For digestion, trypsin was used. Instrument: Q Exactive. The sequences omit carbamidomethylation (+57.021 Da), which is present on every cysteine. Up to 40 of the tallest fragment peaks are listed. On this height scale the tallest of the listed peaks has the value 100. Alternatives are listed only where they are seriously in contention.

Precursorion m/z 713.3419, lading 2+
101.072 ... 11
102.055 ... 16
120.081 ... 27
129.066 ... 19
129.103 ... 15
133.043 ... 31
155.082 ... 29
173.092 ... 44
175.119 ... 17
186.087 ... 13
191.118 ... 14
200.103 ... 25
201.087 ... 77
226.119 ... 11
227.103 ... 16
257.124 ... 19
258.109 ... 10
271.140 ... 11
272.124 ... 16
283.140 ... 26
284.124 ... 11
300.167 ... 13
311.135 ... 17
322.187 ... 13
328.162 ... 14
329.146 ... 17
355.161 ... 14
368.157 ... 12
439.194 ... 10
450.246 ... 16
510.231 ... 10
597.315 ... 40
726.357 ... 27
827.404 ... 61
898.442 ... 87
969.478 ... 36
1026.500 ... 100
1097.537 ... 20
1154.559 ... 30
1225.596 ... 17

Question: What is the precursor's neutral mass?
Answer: 1424.669 Da, found by subtracting 1.00728 from the m/z and multiplying the difference by 2.

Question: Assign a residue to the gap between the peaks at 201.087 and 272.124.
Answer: For a gap of 71.037, the match is alanine (A), with residue mass 71.037.

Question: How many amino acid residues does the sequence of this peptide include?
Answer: Number of residues: 14.

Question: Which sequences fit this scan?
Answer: AEAGAGAATEFQFR, probability 99%

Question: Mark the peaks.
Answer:
immonium Q	101.072
immonium E	102.055
immonium F	120.081
int. AG	129.066
a2	173.092
y1	175.119
int. GAG	186.087
int. AGA	200.103
b2	201.087
int. AGAG	257.124
int. EAG	258.109
int. AGAA	271.140
b3	272.124
b4-H2O	311.135
y2	322.187
b4	329.146
b6-H2O	439.194
y3	450.246
b7-H2O	510.231
y4	597.315
y5	726.357
y6	827.404
y7	898.442
y8	969.478
y9	1026.500
y10	1097.537
y11	1154.559
y12	1225.596

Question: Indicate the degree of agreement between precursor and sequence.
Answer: We calculate m/z 713.3415, so the error is +0.6 ppm.

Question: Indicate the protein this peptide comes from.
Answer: Ribosomal protein S10 (A0A8C4E0Q4), residues 211 to 224; the same sequence is also encoded elsewhere (other genes: 2).